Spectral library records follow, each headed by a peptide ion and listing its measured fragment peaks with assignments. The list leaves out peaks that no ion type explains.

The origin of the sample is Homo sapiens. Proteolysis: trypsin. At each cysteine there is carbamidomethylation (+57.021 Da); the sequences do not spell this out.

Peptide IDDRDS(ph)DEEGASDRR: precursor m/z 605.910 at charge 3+
449.152/0.04 [b7(2+)], 460.212/0.07 [y8(2+)], 517.729/0.06 [y9(2+)], 529.871/0.27 [y13(3+)],
533.272/0.03 [y4], 552.239/0.04 [y10-98(2+)], 573.253/1.00 [p-98(3+)], 599.903/0.04 [p-18(3+)],
600.233/0.05 [p-17(3+)], 615.273/0.05 [b5], 661.342/0.07 [y6], 684.288/0.05 [b6-98],
687.802/0.03 [y12-98(2+)], 745.327/0.03 [y13-98(2+)], 799.337/0.03 [b7-98], 851.821/0.03 [y14(2+)],
897.292/0.08 [b7], 928.364/0.04 [b8-98]
Assignment confidence: very high, 99%